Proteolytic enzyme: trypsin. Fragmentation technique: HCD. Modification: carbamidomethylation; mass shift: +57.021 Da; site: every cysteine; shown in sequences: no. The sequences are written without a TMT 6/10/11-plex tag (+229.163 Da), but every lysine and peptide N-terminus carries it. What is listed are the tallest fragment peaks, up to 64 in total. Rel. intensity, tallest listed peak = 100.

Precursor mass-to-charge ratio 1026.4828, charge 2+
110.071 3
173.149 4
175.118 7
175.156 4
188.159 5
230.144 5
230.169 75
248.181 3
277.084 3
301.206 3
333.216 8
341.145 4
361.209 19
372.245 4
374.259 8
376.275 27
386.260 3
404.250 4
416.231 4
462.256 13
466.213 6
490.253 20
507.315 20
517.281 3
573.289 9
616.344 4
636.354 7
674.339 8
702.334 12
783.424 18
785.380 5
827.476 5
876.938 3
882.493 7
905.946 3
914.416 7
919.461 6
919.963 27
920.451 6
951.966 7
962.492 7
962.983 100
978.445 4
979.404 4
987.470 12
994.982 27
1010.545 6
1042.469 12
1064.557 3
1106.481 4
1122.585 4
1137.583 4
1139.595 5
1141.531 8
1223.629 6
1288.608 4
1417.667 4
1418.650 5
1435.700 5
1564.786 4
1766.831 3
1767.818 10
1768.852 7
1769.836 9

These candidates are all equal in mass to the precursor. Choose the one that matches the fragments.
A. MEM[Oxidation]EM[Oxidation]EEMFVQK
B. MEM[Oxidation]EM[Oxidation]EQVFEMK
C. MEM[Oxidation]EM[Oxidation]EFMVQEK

Best fit: B
b and y ions matched to peaks: 5 for A, 9 for B and 5 for C.

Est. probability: 99%
Assigned peaks: tag ion at 230.169; a1 at 333.216; b1 at 361.209; y1 at 376.275; a2 at 462.256; b2 at 490.253; y2 at 507.315; b3-CH4SO at 573.289; y3 at 636.354; b4-CH4SO at 702.334; y4 at 783.424; y5 at 882.493; y6 at 1010.545; y7 at 1139.595